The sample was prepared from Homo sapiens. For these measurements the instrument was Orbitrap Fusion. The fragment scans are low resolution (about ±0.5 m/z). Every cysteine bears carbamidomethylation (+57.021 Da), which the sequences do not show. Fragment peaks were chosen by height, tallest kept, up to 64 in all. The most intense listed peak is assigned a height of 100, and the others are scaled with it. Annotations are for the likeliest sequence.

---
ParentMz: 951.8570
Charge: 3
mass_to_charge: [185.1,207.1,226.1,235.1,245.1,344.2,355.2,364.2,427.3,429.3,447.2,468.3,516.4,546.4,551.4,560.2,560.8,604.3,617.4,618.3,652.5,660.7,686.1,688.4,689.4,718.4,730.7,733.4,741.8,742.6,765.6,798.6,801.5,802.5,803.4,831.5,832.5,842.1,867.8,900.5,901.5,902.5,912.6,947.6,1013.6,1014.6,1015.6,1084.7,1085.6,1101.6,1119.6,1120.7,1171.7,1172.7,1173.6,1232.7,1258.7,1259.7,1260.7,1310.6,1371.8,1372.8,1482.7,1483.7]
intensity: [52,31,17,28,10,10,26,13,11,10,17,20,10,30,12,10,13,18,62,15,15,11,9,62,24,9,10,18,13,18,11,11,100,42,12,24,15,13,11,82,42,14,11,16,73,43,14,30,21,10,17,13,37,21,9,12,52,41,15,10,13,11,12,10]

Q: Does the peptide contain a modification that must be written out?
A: Yes, it is modified: a heavy SILAC label on K8 and a heavy SILAC label on R26.

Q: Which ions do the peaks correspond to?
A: 185.1 = y1; 447.2 = y3; 546.4 = y4; 617.4 = y5; 688.4 = y6; 801.5 = y7; 900.5 = y8; 1013.6 = y9; 1084.7 = y10; 1171.7 = y11; 1258.7 = y12; 1371.8 = y13; 235.1 = b2; 364.2 = b3; 718.4 = b6; 831.5 = b7; 1482.7 = b13; 741.8 = b13^2; 842.1 = b15^2; 1119.6 = b21^2; 429.3 = y3-H2O; 207.1 = a2; 798.6 = b14^2 or y22^3; 1310.6 = y24^2 or b11; 618.3 = y5 M+1; 689.4 = y6 M+1; 802.5 = y7 M+1; 832.5 = b7 M+1; 901.5 = y8 M+1; 1014.6 = y9 M+1; 1085.6 = y10 M+1; 1172.7 = y11 M+1; 1259.7 = y12 M+1; 1372.8 = y13 M+1; 1483.7 = b13 M+1

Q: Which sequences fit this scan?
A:
#1 AYEPQELK(+8.01)PFVTAISSALVIAAVFDR(+10.01) (prob. 99%)

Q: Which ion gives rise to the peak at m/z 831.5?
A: At m/z 831.5: b7, corresponding to the first 7 residues (AYEPQEL), charge 1+.

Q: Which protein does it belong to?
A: Tubulin-specific chaperone D (TBCD, Q9BTW9), residues 477 to 502.

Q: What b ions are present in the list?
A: b2, b3, b6, b7, b13, b15 and b21.

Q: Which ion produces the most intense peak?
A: The peak at m/z 801.5 is y7: the last 7 residues (IAAVFDR), charge 1+.